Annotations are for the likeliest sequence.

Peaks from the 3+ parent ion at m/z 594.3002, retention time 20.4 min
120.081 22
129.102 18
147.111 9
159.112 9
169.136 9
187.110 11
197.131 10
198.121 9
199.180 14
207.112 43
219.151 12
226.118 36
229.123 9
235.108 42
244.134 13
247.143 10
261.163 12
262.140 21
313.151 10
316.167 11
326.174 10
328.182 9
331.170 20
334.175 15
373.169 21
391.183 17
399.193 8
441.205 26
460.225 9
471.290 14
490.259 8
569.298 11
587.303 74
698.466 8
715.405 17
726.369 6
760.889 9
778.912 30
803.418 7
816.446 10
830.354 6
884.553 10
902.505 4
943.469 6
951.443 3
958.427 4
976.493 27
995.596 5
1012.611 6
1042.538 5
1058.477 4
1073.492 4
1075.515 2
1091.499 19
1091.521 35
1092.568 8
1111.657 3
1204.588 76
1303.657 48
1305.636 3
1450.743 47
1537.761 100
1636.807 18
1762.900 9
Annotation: y1 (147.111) | y2 (262.140) | y3 (391.183) | y4 (490.259) | y5 (587.303) | y6 (715.405) | y7 (816.446) | y8 (976.493) | y9 (1091.499) | y10 (1204.588) | y11 (1303.657) | y12 (1450.743) | y13 (1537.761) | y14 (1636.807) | b3 (244.134) | y1-H2O (129.102) | y3-H2O (373.169) | y5-H2O (569.298) | y9-H2O (1073.492) | b3-H2O (226.118) | b4-H2O (313.151) | b5-H2O (460.225) | internal SV-CO (159.112) | internal PV-CO (169.136) | internal SV (187.110) | internal PV (197.131) | internal SF-CO (207.112) | internal FV-CO (219.151) | internal SF (235.108) | internal FV (247.143) | internal VSF-H2O (316.167) | internal PVE (326.174) | internal VSF (334.175) | Imm-F (120.081)
Best match: GSVSFVIDC[+57.0215]TKPVEDK
P(correct): 99%
PTMs: carbamidomethylation on C9 | Molecular formula: C77H125N19O27S | Theoretical neutral mass: 1779.8713 Da | Precursor error: +4.2 ppm | Intensity explained: 74% | Bond coverage: 14 of 15 | Neutral mass: 1779.879 Da | Order not shown by the fragments: G1-S2

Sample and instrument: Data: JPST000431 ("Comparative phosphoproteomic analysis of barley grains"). Sample details: organism: Hordeum vulgare; material: seed embryo; extract: phosphopeptide enrichment (HAMMOC). Digestion: trypsin. Analysis was carried out on TripleTOF 5600.